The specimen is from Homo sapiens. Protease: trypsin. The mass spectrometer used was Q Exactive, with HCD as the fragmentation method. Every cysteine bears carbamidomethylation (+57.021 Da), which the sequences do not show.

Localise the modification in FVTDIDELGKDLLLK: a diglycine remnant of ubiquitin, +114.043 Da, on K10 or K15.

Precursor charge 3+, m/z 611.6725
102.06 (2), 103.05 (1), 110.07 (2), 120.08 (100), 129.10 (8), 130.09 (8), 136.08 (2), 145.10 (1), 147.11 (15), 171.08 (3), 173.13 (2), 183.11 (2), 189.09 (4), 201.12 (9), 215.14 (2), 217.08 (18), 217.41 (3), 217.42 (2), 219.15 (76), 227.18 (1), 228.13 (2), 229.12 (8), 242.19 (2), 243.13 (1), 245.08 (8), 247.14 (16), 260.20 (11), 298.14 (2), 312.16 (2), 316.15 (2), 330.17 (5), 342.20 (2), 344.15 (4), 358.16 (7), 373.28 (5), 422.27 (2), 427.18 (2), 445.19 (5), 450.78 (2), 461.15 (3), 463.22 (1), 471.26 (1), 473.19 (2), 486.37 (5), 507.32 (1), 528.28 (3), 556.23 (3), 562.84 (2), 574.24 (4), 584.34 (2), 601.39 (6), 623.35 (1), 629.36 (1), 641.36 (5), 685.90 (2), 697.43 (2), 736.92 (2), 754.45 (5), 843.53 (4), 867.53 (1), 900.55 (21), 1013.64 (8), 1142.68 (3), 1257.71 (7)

Assigned site K10: FVTDIDELGK[GG]DLLLK. Putting the modification on K10 matches y1+ at 147.11, y2+ at 260.20 and y5+ at 601.39; putting it on K15 does not.

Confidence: high
Annotation: 147.11 [y1+]; 260.20 [y2+]; 373.28 [y3+]; 486.37 [y4+]; 601.39 [y5+]; 843.53 [y6+]; 422.27 [y6++]; 900.55 [y7+]; 450.78 [y7++]; 1013.64 [y8+]; 507.32 [y8++]; 1142.68 [y9+]; 1257.71 [y10+]; 629.36 [y10++]; 685.90 [y11++]; 247.14 [b2+]; 463.22 [b4+]; 129.10 [y1-H2O+]; 130.09 [y1-NH3+]; 242.19 [y2-H2O+]; 562.84 [y9-H2O++]; 219.15 [a2+]; 173.13 [int(VT-CO)]; 183.11 [int(VT-H2O)]; 189.09 [int(TD-CO)]; 201.12 [int(VT)]; 215.14 [int(EL-CO)]; 217.08 [int(TD)]; 227.18 [int(LL)]; 229.12 [int(DI)]; 243.13 [int(EL)]; 245.08 [int(DE)]; 298.14 [int(VTD-H2O)]; 312.16 [int(TDI-H2O)]; 316.15 [int(VTD)]; 330.17 [int(TDI)]; 342.20 [int(DLL)]; 344.15 [int(DID)]; 358.16 [int(IDE)]; 445.19 [int(TDID)]; 471.26 [int(K[GG]DL)]; 473.19 [int(DIDE)]; 528.28 [int(LGK[GG]D)]; 584.34 [int(K[GG]DLL)]; 102.06 [E immonium]; 120.08 [F immonium]